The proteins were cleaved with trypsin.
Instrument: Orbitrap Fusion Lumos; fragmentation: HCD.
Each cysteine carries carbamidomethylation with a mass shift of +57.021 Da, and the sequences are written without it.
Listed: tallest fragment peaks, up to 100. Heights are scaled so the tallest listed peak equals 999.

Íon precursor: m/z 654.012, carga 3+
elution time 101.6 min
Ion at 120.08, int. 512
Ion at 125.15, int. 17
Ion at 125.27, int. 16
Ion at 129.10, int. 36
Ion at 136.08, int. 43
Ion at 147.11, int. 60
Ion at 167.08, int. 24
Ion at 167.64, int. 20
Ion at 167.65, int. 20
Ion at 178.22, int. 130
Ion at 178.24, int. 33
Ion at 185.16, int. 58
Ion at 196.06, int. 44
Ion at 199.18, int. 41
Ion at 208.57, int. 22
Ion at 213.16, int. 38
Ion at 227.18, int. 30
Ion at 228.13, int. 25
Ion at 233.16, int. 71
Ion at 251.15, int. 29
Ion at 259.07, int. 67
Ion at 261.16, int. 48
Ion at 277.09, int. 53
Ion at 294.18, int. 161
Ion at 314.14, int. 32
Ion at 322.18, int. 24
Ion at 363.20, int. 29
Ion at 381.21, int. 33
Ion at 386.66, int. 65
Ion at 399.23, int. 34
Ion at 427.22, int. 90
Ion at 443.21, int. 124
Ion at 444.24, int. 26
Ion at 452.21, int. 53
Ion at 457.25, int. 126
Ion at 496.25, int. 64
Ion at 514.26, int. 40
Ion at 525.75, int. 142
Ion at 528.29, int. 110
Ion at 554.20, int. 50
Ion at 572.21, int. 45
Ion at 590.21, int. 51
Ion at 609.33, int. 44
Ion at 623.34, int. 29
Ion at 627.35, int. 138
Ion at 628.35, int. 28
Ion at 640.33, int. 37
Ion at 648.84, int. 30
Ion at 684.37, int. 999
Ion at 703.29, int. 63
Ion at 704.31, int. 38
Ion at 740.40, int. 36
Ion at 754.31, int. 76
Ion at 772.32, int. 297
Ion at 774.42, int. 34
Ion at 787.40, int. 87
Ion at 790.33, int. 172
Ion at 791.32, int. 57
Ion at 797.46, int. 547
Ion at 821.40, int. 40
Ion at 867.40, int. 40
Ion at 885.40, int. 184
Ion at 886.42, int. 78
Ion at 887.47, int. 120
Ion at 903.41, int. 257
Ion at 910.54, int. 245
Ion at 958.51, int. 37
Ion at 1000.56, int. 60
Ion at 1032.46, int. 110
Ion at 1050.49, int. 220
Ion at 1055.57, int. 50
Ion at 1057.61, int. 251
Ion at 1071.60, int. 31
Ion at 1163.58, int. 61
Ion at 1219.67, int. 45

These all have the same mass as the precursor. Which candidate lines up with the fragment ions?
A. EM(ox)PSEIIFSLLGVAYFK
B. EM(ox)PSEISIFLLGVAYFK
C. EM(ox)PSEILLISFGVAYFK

B - EM(ox)PSEISIFLLGVAYFK. A count of matched b and y ions gives 14 for A, 17 for B and 9 for C.

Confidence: 99%
Assigned peaks: imm F = 120.08 | y1-H2O = 129.10 | imm Y = 136.08 | y1 = 147.11 | internal LL-CO = 199.18 | internal LL = 227.18 | internal GVA = 228.13 | internal IF-CO = 233.16 | b2-H2O = 259.07 | internal IF = 261.16 | b2 = 277.09 | y2 = 294.18 | internal PSE = 314.14 | y7++ = 399.23 | internal PSEI = 427.22 | y3 = 457.25 | internal PSEIS = 514.26 | y4 = 528.29 | b5-H2O = 572.21 | b5 = 590.21 | y5 = 627.35 | y6 = 684.37 | b6 = 703.29 | b7-H2O = 772.32 | b7 = 790.33 | y7 = 797.46 | b8-H2O = 885.40 | b8 = 903.41 | y8 = 910.54 | b9-H2O = 1032.46 | b9 = 1050.49 | y9 = 1057.61 | b10 = 1163.58